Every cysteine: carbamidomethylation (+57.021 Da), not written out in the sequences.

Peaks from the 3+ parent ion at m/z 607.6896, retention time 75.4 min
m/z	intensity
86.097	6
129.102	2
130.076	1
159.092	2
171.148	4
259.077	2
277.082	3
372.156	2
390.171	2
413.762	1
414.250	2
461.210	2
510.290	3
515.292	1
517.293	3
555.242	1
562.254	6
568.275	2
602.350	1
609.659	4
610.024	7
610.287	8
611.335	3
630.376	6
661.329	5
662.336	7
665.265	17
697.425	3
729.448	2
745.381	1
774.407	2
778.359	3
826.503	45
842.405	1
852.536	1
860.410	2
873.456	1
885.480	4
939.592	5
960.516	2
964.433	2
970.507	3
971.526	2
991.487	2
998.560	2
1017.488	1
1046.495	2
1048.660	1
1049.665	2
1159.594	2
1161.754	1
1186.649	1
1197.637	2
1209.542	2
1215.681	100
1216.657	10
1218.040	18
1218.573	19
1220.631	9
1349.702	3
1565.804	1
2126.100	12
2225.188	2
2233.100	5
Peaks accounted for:
461.210 → y4
562.254 → y5
661.329 → y6
774.407 → y7
729.448 → b14-NH3++
86.097 → L/I immonium
Match: LGTLQPKLPVIVTNDGR 90%
Modified residues: none
Molecular formula: C81H141N23O24
Calculated monoisotopic mass: 1820.0520 Da
Cleavages seen: 4 of 16
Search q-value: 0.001
Order not fixed by the main ion series: L1-V10, N14-R17

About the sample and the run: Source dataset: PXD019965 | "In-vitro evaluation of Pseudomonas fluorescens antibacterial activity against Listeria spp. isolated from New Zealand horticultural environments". The sample derives from Pseudomonas fluorescens. Cultures grown 24 h in BHI broth, pelleted; whole-cell lysates urea-denatured, cysteines alkylated with iodoacetamide, trypsin digested; nanoLC-MS/MS on TripleTOF 6600 with information-dependent acquisition, ProteinPilot search against UniProt P. fluorescens. Sample conditions: material: cells; medium: BHI broth; time: 24 h growth; extract: whole-cell lysate, tryptic digest. Digested with trypsin. For these measurements the instrument was TripleTOF 6600.